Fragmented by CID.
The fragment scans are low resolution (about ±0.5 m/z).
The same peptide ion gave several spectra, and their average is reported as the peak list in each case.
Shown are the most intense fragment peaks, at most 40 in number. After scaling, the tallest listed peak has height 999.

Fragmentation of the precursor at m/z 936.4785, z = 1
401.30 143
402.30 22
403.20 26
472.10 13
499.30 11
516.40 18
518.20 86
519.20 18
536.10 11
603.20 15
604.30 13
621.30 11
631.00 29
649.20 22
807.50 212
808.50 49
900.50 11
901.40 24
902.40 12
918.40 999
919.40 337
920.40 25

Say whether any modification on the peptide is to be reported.
No reportable modification.

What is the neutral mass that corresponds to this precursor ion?
The value is 935.471 Da, the product of (m/z − 1.00728) and 1.

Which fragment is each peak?
401.30  y3 +IIR
807.50  y6 +YQD
649.20  b5
403.20  b3-H2O
518.20  b4-H2O
918.40  precursor-H2O
402.30  y3+i
808.50  y6+i

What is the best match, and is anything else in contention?
* EYQDIIR (confidence 99%)

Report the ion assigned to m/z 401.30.
m/z 401.30 is due to y3, that is, the last 3 residues (IIR), charge 1+.

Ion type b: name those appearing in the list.
b5.